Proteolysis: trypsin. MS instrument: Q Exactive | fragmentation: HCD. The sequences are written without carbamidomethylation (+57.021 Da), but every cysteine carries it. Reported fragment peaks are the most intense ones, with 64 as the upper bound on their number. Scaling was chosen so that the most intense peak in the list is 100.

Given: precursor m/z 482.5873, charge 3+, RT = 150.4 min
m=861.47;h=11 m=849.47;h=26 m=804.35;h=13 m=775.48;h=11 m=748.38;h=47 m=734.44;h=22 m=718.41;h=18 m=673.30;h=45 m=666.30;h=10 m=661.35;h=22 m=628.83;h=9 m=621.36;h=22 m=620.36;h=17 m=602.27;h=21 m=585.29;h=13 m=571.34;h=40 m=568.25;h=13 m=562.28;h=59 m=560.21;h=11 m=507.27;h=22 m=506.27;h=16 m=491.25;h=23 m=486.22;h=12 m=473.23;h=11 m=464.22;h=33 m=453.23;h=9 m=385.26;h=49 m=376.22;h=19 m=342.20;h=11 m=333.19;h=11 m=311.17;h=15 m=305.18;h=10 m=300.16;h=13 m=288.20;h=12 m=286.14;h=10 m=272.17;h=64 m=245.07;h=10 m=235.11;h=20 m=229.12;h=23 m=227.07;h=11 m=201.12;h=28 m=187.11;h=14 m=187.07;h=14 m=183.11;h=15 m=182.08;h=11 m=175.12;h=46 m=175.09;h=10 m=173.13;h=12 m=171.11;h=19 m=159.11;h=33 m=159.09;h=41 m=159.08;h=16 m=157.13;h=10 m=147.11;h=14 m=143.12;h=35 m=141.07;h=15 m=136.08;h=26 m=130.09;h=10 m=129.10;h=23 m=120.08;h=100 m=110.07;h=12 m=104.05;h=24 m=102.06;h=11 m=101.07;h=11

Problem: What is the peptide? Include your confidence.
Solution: ADGLEVLSVADASAK (prob. 99%)

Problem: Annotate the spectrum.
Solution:
147.11: y1
305.18: y3
376.22: y4
491.25: y5
562.28: y6
661.35: y7
748.38: y8
861.47: y9
187.07: b2
486.22: b5
585.29: b6
129.10: y1-H2O
130.09: y1-NH3
201.12: y2-NH3
159.08: a2
286.14: internal DGL
300.16: internal GLE
342.20: internal LEV
102.06: immonium E